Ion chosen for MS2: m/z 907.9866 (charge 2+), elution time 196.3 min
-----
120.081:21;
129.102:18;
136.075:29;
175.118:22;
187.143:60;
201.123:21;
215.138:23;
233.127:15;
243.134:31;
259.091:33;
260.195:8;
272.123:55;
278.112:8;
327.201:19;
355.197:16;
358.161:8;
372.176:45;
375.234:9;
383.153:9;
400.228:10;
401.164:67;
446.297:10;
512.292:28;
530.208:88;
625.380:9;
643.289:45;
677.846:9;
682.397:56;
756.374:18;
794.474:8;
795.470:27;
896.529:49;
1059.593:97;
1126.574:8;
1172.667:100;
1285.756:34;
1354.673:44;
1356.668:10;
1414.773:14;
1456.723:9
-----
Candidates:
1. (carb)-DLEEILYTLGLHLSR, probability 90%
Elemental formula: C81H131N21O26
Calculated monoisotopic mass: 1813.9574 Da
Precursor mass error: +0.7 ppm
Cleavages seen: 11 of 14
From protein: Cell division cycle and apoptosis regulator protein 1 (CCAR1, Q8IX12)
Position in protein: 944-958
Neutral mass: 1813.959 Da
Stretches of unproven order: D1-L2, T8-L9, L13-S14
Interpreted peaks: [(175.118, "y1"), (375.234, "y3"), (512.292, "y4"), (625.380, "y5"), (682.397, "y6"), (896.529, "y8"), (1059.593, "y9"), (1172.667, "y10"), (1285.756, "y11"), (272.123, "b2"), (401.164, "b3"), (530.208, "b4"), (643.289, "b5"), (756.374, "b6"), (383.153, "b3-H2O"), (187.143, "internal-TL-CO"), (201.123, "internal-LS"), (215.138, "internal-TL"), (243.134, "internal-LE"), (259.091, "internal-EE"), (372.176, "internal-LEE"), (136.075, "Y immonium")]

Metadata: The sample originates from Homo sapiens. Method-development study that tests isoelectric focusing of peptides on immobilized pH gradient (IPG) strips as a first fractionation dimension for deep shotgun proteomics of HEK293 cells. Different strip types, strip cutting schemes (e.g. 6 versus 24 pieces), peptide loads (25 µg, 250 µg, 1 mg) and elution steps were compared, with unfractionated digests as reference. Recorded for this sample: run type: fraction series; strain: HEK293; material: cells; dose: 1 mg peptide; fraction: 01. Protein digestion was performed with trypsin. Fragmented by HCD.